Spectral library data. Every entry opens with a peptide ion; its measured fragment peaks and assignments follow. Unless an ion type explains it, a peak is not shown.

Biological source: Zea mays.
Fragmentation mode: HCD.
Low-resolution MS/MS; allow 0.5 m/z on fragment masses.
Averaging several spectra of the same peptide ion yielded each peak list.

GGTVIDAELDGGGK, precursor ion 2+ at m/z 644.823
130.3 5 y1-17
147.2 10 y1
198.1 34 b3-18
204.2 10 y2
216.1 27 b3
261.1 10 y3
287.2 12 a4
297.2 38 b4-18
315.2 21 b4
318.2 45 y4
400.3 7 a5
410.4 9 b5-18
415.3 5 y5-18
433.3 25 y5
434.3 5 y5 iso1
525.3 4 b6-18
546.4 23 y6
547.3 10 y6 iso1
657.4 9 y7-18
675.5 18 y7
676.4 5 y7 iso1
746.5 42 y8
747.5 12 y8 iso1
843.5 7 y9-18
861.5 100 y9
862.5 26 y9 iso1
956.6 4 y10-18
974.6 89 y10
975.6 27 y10 iso1
1073.6 6 y11
How sure: almost certain, 99%

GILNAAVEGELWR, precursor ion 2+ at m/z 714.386
158.1 15 y1-17
284.2 29 b3
474.3 23 y3
523.2 13 b6-17
660.4 61 y5
661.4 31 y5 iso1
789.4 75 y6
790.4 39 y6 iso1
888.5 94 y7
941.5 8 y8-18
959.5 100 y8
960.5 64 y8 iso1
1030.6 58 y9
1031.6 47 y9 iso1
1144.7 59 y10
1145.6 39 y10 iso1
How sure: almost certain, 99%